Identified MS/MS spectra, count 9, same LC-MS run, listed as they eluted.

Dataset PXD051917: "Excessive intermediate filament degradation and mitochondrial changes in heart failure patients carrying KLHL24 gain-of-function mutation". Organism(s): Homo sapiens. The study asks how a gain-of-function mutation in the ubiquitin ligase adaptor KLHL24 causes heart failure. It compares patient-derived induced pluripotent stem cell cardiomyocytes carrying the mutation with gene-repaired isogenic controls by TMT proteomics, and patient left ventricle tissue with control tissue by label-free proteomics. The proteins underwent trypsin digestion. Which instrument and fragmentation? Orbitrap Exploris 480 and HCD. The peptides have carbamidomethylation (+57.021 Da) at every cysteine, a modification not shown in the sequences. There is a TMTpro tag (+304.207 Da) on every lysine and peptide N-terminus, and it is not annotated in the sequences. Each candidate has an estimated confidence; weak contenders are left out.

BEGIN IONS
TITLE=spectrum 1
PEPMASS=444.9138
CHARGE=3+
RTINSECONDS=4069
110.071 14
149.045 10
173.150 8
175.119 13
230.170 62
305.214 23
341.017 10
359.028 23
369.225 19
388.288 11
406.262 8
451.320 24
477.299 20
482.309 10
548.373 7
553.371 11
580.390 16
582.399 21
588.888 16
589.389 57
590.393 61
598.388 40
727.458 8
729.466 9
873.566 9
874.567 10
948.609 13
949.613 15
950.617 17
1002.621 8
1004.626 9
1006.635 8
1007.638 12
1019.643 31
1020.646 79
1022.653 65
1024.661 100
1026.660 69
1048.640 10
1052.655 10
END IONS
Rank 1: TAVCDIPPR - 90%
Modifications: only the fixed ones; Formula: C51[13C]7H98N14[15N]2O17S; Precursor mass error: +0.3 ppm; Bond coverage: 5 of 8; Neutral mass: 1331.720 Da
Peak identities: 175.119: y1 | 369.225: y3 | 482.309: y4 | 406.262: b1 | 477.299: b2 | 548.373: a3 | 305.214: intact tag

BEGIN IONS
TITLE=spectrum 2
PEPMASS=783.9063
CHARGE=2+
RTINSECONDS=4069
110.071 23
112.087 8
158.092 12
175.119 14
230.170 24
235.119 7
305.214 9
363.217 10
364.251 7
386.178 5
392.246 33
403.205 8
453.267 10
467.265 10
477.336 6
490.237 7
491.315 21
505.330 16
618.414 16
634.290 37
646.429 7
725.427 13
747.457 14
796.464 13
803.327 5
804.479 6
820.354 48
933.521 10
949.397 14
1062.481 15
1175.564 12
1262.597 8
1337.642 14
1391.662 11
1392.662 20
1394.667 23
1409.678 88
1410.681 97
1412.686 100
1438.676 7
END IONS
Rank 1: SLLEGEGSSGGGGR - 99%
Modifications: only the fixed ones; Formula: C57[13C]7H108N18[15N]2O25; Precursor mass error: +0.7 ppm; Bond coverage: 9 of 13; From protein: Keratin, type I cytoskeletal 10 (KRT10, P13645); Neutral mass: 1565.798 Da
Peak identities: 175.119: y1 | 403.205: y5 | 490.237: y6 | 634.290: y8 | 820.354: y10 | 949.397: y11 | 1062.481: y12 | 1175.564: y13 | 392.246: b1 | 505.330: b2 | 618.414: b3 | 747.457: b4 | 804.479: b5 | 933.521: b6 | 158.092: y1-NH3 | 386.178: y5-NH3 | 803.327: y10-NH3 | 364.251: a1 | 477.336: a2 | 112.087: imm R-NH3 | 305.214: intact tag

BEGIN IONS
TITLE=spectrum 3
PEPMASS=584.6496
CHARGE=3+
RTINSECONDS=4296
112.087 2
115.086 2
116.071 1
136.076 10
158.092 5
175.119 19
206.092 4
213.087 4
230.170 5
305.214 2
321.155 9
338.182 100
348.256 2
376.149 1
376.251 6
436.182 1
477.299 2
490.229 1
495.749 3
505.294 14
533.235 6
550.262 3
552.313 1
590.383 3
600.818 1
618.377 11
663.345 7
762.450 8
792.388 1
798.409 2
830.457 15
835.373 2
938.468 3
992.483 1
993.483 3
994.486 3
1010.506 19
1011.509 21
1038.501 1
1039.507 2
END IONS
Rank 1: RQNGDDPLLTYR - 90%
Modifications: only the fixed ones; Formula: C69[13C]7H123N21[15N]2O24; Precursor mass error: -1.0 ppm; Bond coverage: 4 of 11; From protein: Prelamin-A/C (LMNA, P02545); Neutral mass: 1750.927 Da
Peak identities: 175.119: y1 | 338.182: y2 | 552.313: y4 | 762.450: y6 | 495.749: b6++ | 600.818: b8++ | 158.092: y1-NH3 | 321.155: y2-NH3 | 213.087: int DP | 112.087: imm R-NH3 | 136.076: imm Y | 305.214: intact tag
Another precursor seems to contribute: AELPDYR (2+), giving 505.294: b2 | 550.262: y4 | 618.377: b3 | 663.345: y5 | 792.388: y6 | 830.457: b5

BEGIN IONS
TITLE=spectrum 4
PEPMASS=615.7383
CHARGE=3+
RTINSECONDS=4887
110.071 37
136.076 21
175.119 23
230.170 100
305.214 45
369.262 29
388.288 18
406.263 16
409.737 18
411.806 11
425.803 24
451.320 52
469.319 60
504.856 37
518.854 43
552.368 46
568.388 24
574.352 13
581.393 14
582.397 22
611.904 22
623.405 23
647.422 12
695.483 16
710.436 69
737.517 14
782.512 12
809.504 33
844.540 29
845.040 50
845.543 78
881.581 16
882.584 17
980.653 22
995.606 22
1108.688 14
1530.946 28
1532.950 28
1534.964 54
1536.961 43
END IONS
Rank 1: KISVVSATK - 99%
Modifications: only the fixed ones; Formula: C65[13C]21H152N14[15N]6O22; Precursor mass error: +0.8 ppm; Bond coverage: 8 of 8; From protein: Apoptotic chromatin condensation inducer in the nucleus (ACIN1, Q9UKV3); Neutral mass: 1844.193 Da
Peak identities: 451.320: y1 | 552.368: y2 | 623.405: y3 | 710.436: y4 | 809.504: y5 | 995.606: y7 | 1108.688: y8 | 737.517: b1 | 369.262: b1++ | 425.803: b2++ | 469.319: b3++ | 518.854: b4++ | 568.388: b5++ | 611.904: b6++ | 647.422: b7++ | 305.214: intact tag

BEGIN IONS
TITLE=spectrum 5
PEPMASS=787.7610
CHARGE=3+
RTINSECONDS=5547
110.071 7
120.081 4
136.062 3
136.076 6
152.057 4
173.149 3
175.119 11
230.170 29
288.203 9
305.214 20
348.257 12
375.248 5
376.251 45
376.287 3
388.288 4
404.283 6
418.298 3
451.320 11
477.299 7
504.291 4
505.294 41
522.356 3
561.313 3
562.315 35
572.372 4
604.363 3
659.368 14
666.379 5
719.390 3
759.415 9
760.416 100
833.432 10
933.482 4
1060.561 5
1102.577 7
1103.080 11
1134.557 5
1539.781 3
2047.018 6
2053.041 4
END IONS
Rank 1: VFDKESNGTVMGAELR - 90%
Modifications: only the fixed ones; Formula: C90[13C]14H171N23[15N]4O32S; Precursor mass error: -1.8 ppm; Bond coverage: 6 of 15; From protein: Myosin light chain 4 (MYL4, P12829); Neutral mass: 2360.261 Da
Peak identities: 175.119: y1 | 288.203: y2 | 933.482: y9 | 1134.557: y11 | 404.283: b1 | 666.379: b3 | 376.287: a1 | 120.081: imm F | 305.214: intact tag

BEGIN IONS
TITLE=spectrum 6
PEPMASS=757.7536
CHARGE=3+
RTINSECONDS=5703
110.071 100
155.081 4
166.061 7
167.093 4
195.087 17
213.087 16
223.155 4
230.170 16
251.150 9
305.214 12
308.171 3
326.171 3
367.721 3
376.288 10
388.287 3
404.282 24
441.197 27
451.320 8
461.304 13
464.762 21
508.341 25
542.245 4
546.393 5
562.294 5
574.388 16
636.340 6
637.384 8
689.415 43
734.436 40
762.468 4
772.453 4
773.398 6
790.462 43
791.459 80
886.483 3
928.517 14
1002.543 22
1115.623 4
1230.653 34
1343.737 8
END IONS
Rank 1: VGIDTPDIDIHGPEGK - 99%
Modifications: only the fixed ones; Formula: C88[13C]14H165N21[15N]4O32; Precursor mass error: -0.6 ppm; Bond coverage: 14 of 15; From protein: Neuroblast differentiation-associated protein AHNAK (AHNAK, Q09666); Neutral mass: 2270.239 Da
Peak identities: 451.320: y1 | 508.341: y2 | 637.384: y3 | 734.436: y4 | 367.721: y4++ | 791.459: y5 | 928.517: y6 | 464.762: y6++ | 404.282: b1 | 461.304: b2 | 574.388: b3 | 689.415: b4 | 790.462: b5 | 1002.543: b7 | 1115.623: b8 | 1230.653: b9 | 1343.737: b10 | 772.453: b5-H2O | 376.288: a1 | 546.393: a3 | 762.468: a5 | 155.081: int GP | 167.093: int HG-CO | 195.087: int HG | 213.087: int PD | 223.155: int IH-CO | 251.150: int IH | 308.171: int IHG | 326.171: int PDI | 441.197: int PDID | 110.071: imm H | 305.214: intact tag

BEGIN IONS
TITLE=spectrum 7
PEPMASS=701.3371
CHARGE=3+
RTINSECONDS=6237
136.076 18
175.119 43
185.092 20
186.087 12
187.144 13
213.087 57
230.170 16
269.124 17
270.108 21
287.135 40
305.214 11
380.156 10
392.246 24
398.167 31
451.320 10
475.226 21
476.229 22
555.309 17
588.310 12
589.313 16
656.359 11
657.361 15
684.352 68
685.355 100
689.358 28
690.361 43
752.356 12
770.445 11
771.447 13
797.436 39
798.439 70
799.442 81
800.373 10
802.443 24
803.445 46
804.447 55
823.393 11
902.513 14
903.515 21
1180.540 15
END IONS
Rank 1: CEASAVPAPDFEWYR - 90%
Modifications: only the fixed ones; Formula: C89[13C]7H137N21[15N]2O28S; Precursor mass error: -0.2 ppm; Bond coverage: 5 of 14; From protein: Limbic system-associated membrane protein (LSAMP, Q13449); Neutral mass: 2100.989 Da
Peak identities: 175.119: y1 | 800.373: y5 | 1180.540: y9 | 752.356: b4 | 823.393: b5 | 136.076: imm Y | 305.214: intact tag

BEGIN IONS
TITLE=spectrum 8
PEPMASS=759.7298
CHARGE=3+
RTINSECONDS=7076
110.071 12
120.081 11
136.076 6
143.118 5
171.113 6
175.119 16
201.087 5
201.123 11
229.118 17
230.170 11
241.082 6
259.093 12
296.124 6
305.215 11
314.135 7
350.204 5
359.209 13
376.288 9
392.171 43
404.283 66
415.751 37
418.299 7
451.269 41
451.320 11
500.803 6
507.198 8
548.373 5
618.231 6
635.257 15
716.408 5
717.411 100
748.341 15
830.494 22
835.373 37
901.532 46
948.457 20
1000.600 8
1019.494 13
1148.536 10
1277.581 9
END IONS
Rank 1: VPTDLAVEEALSLQDGCR - 99%
Modifications: only the fixed ones; Formula: C90[13C]7H162N24[15N]2O34S; Precursor mass error: +1.4 ppm; Bond coverage: 14 of 17; From protein: Nesprin-1 (SYNE1, Q8NF91); Neutral mass: 2276.168 Da
Peak identities: 175.119: y1 | 392.171: y3 | 507.198: y4 | 635.257: y5 | 748.341: y6 | 835.373: y7 | 948.457: y8 | 1019.494: y9 | 1148.536: y10 | 1277.581: y11 | 404.283: b1 | 717.411: b4 | 830.494: b5 | 901.532: b6 | 1000.600: b7 | 618.231: y5-NH3 | 376.288: a1 | 143.118: int AV-CO | 171.113: int AV | 201.087: int EA | 201.123: int LS | 229.118: int DL | 241.082: int EE-H2O | 259.093: int EE | 296.124: int PTD-H2O | 314.135: int PTD | 305.215: intact tag

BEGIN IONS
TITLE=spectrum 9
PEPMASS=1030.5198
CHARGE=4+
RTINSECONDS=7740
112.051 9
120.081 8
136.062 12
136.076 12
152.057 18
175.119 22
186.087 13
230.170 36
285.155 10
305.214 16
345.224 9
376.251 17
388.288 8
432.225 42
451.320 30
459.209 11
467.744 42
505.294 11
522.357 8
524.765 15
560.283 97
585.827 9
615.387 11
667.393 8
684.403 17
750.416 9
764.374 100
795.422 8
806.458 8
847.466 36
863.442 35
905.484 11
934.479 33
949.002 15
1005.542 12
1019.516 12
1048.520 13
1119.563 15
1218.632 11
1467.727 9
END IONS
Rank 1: AEGSDVANAVLDGADCIM(+15.99)LSGETAKGDYPLEAVR - 90%
Modifications: oxidation on M18; Formula: C162[13C]14H286N42[15N]4O62S2; Precursor mass error: +1.6 ppm; Bond coverage: 16 of 33; From protein: Pyruvate kinase PKM (PKM, P14618); Neutral mass: 4118.050 Da
Peak identities: 175.119: y1 | 345.224: y3 | 684.403: y6 | 847.466: y7 | 1019.516: y9 | 905.484: y14++ | 949.002: y15++ | 1005.542: y16++ | 376.251: b1 | 505.294: b2 | 764.374: b5 | 863.442: b6 | 934.479: b7 | 1048.520: b8 | 1119.563: b9 | 1218.632: b10 | 186.087: int AN | 285.155: int VAN | 136.076: imm Y | 305.214: intact tag